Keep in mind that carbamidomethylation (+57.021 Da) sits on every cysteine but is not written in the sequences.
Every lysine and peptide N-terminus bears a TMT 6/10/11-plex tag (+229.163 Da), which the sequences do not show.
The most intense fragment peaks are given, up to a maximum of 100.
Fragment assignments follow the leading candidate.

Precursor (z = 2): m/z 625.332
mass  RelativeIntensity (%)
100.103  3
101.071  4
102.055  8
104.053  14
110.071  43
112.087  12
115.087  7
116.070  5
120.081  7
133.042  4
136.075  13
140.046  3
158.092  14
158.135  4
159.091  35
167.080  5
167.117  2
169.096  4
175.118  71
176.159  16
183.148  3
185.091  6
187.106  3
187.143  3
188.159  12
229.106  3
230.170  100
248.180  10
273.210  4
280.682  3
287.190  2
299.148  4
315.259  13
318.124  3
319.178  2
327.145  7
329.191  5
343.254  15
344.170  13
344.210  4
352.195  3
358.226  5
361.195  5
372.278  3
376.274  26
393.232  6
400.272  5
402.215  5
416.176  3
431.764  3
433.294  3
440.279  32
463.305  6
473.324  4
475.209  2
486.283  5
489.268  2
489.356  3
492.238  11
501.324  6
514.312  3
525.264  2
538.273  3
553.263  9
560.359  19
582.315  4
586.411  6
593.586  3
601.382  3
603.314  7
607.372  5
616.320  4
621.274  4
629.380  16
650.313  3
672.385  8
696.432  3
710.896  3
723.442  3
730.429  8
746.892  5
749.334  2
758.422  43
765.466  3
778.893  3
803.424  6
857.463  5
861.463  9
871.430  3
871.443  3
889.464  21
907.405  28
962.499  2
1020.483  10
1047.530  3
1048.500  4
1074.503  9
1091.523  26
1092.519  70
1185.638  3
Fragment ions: [(175.118, "y1 +R"), (361.195, "y2 +W"), (492.238, "y3 +M"), (621.274, "y4 +E"), (749.334, "y5 +Q"), (907.405, "y7 +GT"), (343.254, "b1 +L"), (400.272, "b2 +G"), (501.324, "b3 +T"), (629.380, "b4 +Q"), (758.422, "b5 +E"), (889.464, "b6 +M"), (158.092, "y1-17"), (344.170, "y2-17"), (475.209, "y3-17"), (871.443, "b6-18"), (315.259, "a1"), (372.278, "a2"), (473.324, "a3"), (601.382, "a4"), (730.429, "a5"), (861.463, "a6"), (616.320, "prec-18^2"), (416.176, "internal GTQE"), (101.071, "immonium Q"), (102.055, "immonium E"), (104.053, "immonium M"), (112.087, "immonium R-17"), (159.091, "immonium W"), (230.170, "cleaved tag")]
Possible identities:
* LGTQEMWR 0.99
PTMs: only the fixed ones | Bond coverage: 7 of 7 | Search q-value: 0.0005 | Order not fixed by the main ion series: none

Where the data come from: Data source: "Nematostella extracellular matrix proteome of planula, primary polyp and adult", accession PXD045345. Sample species: Nematostella vectensis. Recorded for this sample: material: decellularized mesoglea (extracellular matrix). enzyme=trypsin. Recorded on Q Exactive.